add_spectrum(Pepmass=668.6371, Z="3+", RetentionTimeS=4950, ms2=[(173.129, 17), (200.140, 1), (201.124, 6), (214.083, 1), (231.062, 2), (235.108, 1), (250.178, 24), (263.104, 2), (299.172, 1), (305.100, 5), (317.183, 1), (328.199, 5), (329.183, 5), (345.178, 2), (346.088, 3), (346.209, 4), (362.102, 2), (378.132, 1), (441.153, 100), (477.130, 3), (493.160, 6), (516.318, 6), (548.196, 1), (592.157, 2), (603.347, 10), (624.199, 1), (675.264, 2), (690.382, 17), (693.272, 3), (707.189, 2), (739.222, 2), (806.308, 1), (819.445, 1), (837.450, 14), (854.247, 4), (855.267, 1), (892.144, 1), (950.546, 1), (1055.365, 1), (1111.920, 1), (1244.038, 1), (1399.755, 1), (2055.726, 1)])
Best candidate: SIFDDDMDDIFSSGIQAK (high, 90%)
Chemical formula: C86H130N20O33S | Bonds covered: 8 of 17 | Protein: WASH complex subunit 2A (WASHC2A, Q641Q2) | Organism: Homo sapiens | Residues the ladder does not order: S1-I2, F3-D6, M7-D9, G14-I15, Q16-K18
Matched peaks: y7 (690.382), a2 (173.129), y8 (837.450), y6 (603.347), internal FDDD (493.160), b2 (201.124), y5 (516.318), y3-NH3 (329.183), y3-H2O (328.199), y3 (346.209), internal DDDM (477.130), internal DDD (346.088), b6 (693.272), internal DDM (362.102), b6-H2O (675.264), internal SSGI (345.178), internal FDD (378.132), y8-H2O (819.445), internal GIQ (299.172), y9 (950.546), b7-H2O (806.308), y2-H2O (200.140)

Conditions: Taxonomy: Homo sapiens. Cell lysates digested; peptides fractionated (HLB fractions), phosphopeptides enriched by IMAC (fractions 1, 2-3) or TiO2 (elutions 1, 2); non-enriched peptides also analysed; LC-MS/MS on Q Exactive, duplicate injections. Sample details: material: cultured colon cancer cells; method: Q Exactive LC-MS/MS. The protease used was trypsin. Method used for fragmentation: HCD.